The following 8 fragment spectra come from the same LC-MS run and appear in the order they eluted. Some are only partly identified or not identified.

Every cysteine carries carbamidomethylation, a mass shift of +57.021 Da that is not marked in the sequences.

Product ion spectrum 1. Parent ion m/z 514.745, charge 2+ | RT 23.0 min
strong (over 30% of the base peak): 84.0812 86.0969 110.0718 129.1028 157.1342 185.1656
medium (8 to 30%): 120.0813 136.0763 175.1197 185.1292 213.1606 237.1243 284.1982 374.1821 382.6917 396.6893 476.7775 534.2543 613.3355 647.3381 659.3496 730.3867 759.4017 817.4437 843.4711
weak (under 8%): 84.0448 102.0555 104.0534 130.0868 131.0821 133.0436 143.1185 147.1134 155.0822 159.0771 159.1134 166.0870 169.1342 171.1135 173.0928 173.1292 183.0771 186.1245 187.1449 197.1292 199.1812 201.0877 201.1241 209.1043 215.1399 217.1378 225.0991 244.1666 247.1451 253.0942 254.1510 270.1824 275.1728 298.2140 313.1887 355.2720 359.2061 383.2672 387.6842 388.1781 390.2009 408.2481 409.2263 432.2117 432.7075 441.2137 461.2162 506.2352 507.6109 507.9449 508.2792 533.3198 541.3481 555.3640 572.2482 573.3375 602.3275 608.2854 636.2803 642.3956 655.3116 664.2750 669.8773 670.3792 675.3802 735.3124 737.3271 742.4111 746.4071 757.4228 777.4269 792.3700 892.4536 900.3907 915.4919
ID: KYEFSHAF
Estimated probability: 0.95
Molecular formula: C50H65N11O13
Calculated monoisotopic mass: 1027.4763 Da
Observed mass: 1027.475 Da
Residues whose order the peaks leave open: none
Annotation:
* 84.0448 = E-H2O immonium
* 84.0812 = K-NH3 immonium
* 102.0555 = E immonium
* 110.0718 = H immonium
* 120.0813 = F immonium
* 136.0763 = Y immonium
* 166.0870 = y1
* 237.1243 = y2
* 374.1821 = y3
* 387.6842 = b6-H2O^2
* 388.1781 = b6-NH3^2
* 396.6893 = b6^2
* 432.2117 = b7^2
* 461.2162 = y4
* 506.2352 = precursor-NH3^2
* 608.2854 = y5
* 655.3116 = b5
* 737.3271 = y6
* 792.3700 = b6
* 900.3907 = y7

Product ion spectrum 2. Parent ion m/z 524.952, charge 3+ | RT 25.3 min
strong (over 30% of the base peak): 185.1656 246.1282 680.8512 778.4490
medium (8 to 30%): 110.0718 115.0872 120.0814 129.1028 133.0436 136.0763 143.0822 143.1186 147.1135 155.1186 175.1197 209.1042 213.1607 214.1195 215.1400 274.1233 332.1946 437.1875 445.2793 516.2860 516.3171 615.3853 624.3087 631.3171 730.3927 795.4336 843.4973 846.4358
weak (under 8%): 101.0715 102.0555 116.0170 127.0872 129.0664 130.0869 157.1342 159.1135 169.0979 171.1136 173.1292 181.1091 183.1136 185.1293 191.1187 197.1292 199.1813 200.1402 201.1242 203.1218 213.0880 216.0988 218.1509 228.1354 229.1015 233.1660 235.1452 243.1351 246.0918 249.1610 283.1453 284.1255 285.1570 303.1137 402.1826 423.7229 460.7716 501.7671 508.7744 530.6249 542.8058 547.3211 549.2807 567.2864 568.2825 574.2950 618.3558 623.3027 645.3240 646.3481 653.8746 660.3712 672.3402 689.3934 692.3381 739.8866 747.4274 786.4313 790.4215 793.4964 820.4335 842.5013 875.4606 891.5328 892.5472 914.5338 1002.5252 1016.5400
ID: no confident match
Observed mass: 1571.834 Da

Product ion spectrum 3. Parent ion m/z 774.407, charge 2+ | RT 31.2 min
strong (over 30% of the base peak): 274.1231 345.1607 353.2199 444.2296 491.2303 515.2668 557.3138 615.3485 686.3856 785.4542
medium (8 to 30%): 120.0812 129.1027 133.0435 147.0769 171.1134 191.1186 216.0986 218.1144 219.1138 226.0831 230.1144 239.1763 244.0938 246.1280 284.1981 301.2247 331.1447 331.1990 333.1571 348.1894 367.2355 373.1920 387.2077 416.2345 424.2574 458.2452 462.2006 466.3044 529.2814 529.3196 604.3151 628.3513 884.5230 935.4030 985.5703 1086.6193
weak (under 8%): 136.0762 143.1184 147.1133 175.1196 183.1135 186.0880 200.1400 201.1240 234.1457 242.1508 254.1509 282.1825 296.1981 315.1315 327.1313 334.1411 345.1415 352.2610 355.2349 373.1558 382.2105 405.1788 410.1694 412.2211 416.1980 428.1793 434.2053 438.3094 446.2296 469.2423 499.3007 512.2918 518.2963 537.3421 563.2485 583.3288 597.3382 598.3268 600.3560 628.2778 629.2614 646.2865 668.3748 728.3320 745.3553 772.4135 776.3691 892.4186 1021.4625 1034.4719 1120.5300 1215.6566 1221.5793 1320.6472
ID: FANETTVVAPGINSK
Estimated probability: 0.99
Molecular formula: C68H110N18O23
Calculated monoisotopic mass: 1546.7991 Da
Observed mass: 1546.799 Da
Residues whose order the peaks leave open: F1-A2, G11-I12
Annotation:
* 120.0812 = F immonium
* 129.1027 = y1-H2O
* 147.1133 = y1
* 191.1186 = a2
* 219.1138 = b2
* 234.1457 = y2
* 315.1315 = internal ANE
* 327.1313 = internal NET-H2O
* 333.1571 = b3
* 345.1415 = internal NET
* 348.1894 = y3
* 367.2355 = internal VVAP
* 382.2105 = internal PGIN
* 434.2053 = a4
* 462.2006 = b4
* 469.2423 = internal PGINS
* 518.2963 = y5
* 563.2485 = b5
* 597.3382 = y6-H2O
* 598.3268 = y6-NH3
* 615.3485 = y6
* 646.2865 = b6-H2O
* 668.3748 = y7-H2O
* 686.3856 = y7
* 745.3553 = b7-H2O
* 785.4542 = y8
* 884.5230 = y9
* 985.5703 = y10
* 1086.6193 = y11
* 1215.6566 = y12

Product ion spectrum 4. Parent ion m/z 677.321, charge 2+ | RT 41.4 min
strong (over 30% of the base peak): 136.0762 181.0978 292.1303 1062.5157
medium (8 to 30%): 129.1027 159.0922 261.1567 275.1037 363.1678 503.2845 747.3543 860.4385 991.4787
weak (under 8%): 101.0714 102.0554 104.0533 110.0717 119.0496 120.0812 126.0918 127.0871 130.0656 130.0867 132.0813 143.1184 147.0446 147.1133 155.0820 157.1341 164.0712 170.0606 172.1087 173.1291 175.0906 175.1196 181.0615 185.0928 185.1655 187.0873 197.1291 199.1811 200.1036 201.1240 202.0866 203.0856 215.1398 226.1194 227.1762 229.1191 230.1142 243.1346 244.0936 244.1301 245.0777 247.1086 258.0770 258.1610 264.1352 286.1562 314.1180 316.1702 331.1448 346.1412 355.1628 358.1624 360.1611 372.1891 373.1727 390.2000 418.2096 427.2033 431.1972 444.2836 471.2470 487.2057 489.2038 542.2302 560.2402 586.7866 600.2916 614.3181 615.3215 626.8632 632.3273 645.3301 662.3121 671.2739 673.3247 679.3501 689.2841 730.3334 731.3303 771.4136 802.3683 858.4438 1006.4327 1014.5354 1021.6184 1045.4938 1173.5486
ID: YQAMLDQ[+0.9840]LENK
Estimated probability: 0.99
Molecular formula: C58H92N14O21S
Calculated monoisotopic mass: 1352.6282 Da
Observed mass: 1352.627 Da
Residues whose order the peaks leave open: Y1-Q2
Annotation:
* 101.0714 = Q immonium
* 102.0554 = E immonium
* 104.0533 = M immonium
* 129.1027 = y1-H2O
* 130.0867 = y1-NH3
* 136.0762 = Y immonium
* 147.1133 = y1
* 172.1087 = internal QA-CO
* 175.0906 = internal AM-CO
* 200.1036 = internal QA
* 201.1240 = internal LD-CO
* 203.0856 = internal AM
* 215.1398 = internal Q[+0.9840]L-CO
* 229.1191 = internal LD
* 243.1346 = internal Q[+0.9840]L
* 244.0936 = internal EN
* 244.1301 = y2-NH3
* 245.0777 = internal DQ[+0.9840]
* 261.1567 = y2
* 264.1352 = a2
* 275.1037 = b2-NH3
* 292.1303 = b2
* 316.1702 = internal AML
* 331.1448 = internal QAM
* 346.1412 = b3-NH3
* 358.1624 = internal LDQ[+0.9840]
* 360.1611 = internal MLD
* 363.1678 = b3
* 372.1891 = y3-H2O
* 373.1727 = y3-NH3
* 390.2000 = y3
* 431.1972 = internal AMLD
* 471.2470 = internal LDQ[+0.9840]L
* 487.2057 = internal DQ[+0.9840]LE
* 489.2038 = internal MLDQ[+0.9840]
* 503.2845 = y4
* 586.7866 = y10-H2O^2
* 614.3181 = y5-H2O
* 632.3273 = y5
* 730.3334 = y6-NH3
* 747.3543 = y6
* 860.4385 = y7
* 991.4787 = y8
* 1045.4938 = y9-NH3
* 1062.5157 = y9
* 1173.5486 = y10-NH3

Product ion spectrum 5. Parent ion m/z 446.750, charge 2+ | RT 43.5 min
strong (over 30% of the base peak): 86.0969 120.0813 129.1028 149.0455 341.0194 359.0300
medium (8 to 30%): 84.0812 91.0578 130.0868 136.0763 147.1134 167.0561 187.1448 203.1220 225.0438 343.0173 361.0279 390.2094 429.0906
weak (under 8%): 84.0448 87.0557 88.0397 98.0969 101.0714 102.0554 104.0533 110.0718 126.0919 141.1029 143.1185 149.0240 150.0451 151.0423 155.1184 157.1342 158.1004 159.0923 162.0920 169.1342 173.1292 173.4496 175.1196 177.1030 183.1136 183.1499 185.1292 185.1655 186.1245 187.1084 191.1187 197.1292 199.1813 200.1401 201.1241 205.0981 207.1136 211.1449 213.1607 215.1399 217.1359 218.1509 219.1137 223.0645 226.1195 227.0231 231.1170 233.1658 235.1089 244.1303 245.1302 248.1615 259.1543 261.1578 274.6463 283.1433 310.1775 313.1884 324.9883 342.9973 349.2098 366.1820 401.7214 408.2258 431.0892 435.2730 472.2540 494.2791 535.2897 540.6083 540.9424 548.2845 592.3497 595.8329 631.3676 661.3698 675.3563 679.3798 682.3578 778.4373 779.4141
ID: LPFWTTK
Estimated probability: 0.85
Molecular formula: C45H65N9O10
Calculated monoisotopic mass: 891.4854 Da
Observed mass: 891.485 Da
Residues whose order the peaks leave open: none
Annotation:
* 84.0812 = K-NH3 immonium
* 86.0969 = L/I immonium
* 120.0813 = F immonium
* 129.1028 = y1-H2O
* 130.0868 = y1-NH3
* 147.1134 = y1
* 159.0923 = W immonium
* 183.1499 = a2
* 211.1449 = b2
* 248.1615 = y2
* 349.2098 = y3
* 390.2094 = y6^2
* 535.2897 = y4
* 682.3578 = y5
* 779.4141 = y6

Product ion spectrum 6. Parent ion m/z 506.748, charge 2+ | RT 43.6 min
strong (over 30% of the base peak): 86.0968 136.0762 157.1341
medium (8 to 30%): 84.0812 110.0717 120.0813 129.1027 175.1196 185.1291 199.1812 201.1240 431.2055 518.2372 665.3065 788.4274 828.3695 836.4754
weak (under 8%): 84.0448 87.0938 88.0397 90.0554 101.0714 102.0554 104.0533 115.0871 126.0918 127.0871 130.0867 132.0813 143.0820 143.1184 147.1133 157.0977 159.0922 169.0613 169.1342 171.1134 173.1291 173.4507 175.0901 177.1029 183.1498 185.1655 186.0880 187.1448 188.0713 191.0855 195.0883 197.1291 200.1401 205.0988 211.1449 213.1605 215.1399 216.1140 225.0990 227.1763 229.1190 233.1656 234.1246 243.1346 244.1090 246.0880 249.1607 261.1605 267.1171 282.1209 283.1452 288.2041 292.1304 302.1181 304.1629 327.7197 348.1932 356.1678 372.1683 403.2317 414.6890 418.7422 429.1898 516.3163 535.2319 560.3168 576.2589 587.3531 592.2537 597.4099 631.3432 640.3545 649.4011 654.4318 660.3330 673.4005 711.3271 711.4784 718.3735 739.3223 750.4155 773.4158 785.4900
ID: ALYFSHGFA
Estimated probability: 0.55
Observed mass: 1011.481 Da
Annotation:
* 86.0968 = L/I immonium
* 90.0554 = y1
* 110.0717 = H immonium
* 120.0813 = F immonium
* 136.0762 = Y immonium
* 157.1341 = a2
* 177.1029 = internal GF-CO
* 185.1291 = b2
* 195.0883 = internal HG
* 205.0988 = internal GF
* 225.0990 = internal SH
* 282.1209 = internal SHG
* 348.1932 = b3
* 372.1683 = internal FSH
* 414.6890 = y7^2
* 429.1898 = internal FSHG
* 431.2055 = y4
* 518.2372 = y5
* 535.2319 = internal YFSH
* 665.3065 = y6
* 828.3695 = y7

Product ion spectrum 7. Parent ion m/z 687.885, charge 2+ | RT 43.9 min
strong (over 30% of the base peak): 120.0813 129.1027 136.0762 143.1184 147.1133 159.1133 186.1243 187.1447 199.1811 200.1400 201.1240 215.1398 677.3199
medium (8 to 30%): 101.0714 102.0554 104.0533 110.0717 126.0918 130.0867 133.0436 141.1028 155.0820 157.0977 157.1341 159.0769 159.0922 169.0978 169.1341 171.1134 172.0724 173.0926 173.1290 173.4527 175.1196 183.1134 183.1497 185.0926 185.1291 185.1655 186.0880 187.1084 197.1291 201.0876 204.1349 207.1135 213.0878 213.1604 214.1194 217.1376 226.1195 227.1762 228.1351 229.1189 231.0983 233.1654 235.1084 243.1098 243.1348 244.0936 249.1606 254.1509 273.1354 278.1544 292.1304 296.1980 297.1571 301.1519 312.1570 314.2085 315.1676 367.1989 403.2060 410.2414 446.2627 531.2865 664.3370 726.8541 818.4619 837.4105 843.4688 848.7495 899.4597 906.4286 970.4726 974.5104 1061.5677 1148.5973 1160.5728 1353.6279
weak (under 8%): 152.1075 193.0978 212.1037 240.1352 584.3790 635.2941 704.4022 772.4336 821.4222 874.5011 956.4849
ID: LLSPN[+0.9840]AQLAVGYK
Estimated probability: 0.30
Not ruled out: LLSPNAQ[+0.9840]LAVGYK, probability 0.10
Too few site-determining ions to place the modification firmly.
Observed mass: 1373.755 Da
Annotation under the best match:
* 101.0714 = Q immonium
* 129.1027 = y1-H2O
* 130.0867 = y1-NH3
* 136.0762 = Y immonium
* 147.1133 = y1
* 199.1811 = a2
* 227.1762 = b2
* 296.1980 = b3-H2O
* 314.2085 = b3
* 367.1989 = y3
* 531.2865 = y10^2
* 1061.5677 = y10
* 1148.5973 = y11

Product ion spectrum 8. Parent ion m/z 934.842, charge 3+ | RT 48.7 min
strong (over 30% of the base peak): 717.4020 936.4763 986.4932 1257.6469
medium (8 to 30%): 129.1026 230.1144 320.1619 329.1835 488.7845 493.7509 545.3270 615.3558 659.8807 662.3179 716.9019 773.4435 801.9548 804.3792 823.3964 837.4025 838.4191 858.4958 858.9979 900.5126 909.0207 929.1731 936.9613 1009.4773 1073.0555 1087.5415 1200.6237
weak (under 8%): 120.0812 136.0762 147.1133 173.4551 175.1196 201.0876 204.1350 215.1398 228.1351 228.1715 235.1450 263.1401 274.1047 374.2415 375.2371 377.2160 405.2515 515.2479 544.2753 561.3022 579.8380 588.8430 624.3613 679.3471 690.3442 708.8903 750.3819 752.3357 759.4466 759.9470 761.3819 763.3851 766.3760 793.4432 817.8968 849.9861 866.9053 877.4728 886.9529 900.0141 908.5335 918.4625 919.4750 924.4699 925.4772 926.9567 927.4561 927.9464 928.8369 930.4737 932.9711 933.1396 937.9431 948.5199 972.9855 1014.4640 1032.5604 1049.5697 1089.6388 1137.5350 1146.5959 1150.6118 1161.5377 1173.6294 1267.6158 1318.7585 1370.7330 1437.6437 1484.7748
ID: unidentified
Observed mass: 2801.504 Da

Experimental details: Conditions of this sample: organism: mouse cecal microbiota; treatment: 100% U-13C glucose labelling; medium: deoxygenated M9 medium with 0.3 g/L sodium thioglycolate; setting: anaerobic incubation. Cleavage enzyme: trypsin. Fragmentation was carried out by HCD, with Orbitrap Fusion Lumos as the instrument.